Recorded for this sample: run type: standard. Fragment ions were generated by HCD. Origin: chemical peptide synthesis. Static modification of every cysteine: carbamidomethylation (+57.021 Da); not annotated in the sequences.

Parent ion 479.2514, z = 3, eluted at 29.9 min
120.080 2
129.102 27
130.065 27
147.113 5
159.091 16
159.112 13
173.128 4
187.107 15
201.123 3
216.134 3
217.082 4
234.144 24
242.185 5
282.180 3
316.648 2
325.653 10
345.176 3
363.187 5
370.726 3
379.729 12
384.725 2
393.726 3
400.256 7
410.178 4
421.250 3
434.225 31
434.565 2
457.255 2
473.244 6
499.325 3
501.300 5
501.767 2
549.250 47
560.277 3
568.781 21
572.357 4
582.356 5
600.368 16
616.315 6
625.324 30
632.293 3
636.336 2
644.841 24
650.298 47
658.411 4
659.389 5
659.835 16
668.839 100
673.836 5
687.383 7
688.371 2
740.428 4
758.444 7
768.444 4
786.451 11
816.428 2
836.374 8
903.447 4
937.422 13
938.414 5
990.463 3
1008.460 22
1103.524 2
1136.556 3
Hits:
1) VSLKATWTDAESK | 0.99
Mods: none; Theoretical neutral mass: 1434.7355 Da; Share of listed intensity explained: 80%; Observed mass: 1434.732 Da; Residues whose order the peaks leave open: none
Ions assigned: y12^2 668.839, y6 650.298, y5 549.250, y4 434.225, y11^2 625.324, y1-H2O 129.102, y2 234.144, y9 1008.460, y10^2 568.781, y12-H2O^2 659.835, b6 600.368, Imm-W 159.091, b2 187.107, y8 937.422, a2 159.112, b7 786.451, y6^2 325.653, y7 836.374, int. SLKA 400.256, y11-H2O^2 616.315, precursor-H2O^3 473.244, y3 363.187, y1 147.113, b6-H2O 582.356, int. LK 242.185, int. TD 217.082, int. SL-CO 173.128, y7-NH3^2 410.178, b7-H2O 768.444, b7^2 393.726, y3-H2O 345.176, y10 1136.556, b5 499.325, y2-H2O 216.134, b3-H2O 282.180, int. SL 201.123, y6-H2O 632.293, b9^2 501.767, b7-H2O^2 384.725, y6-H2O^2 316.648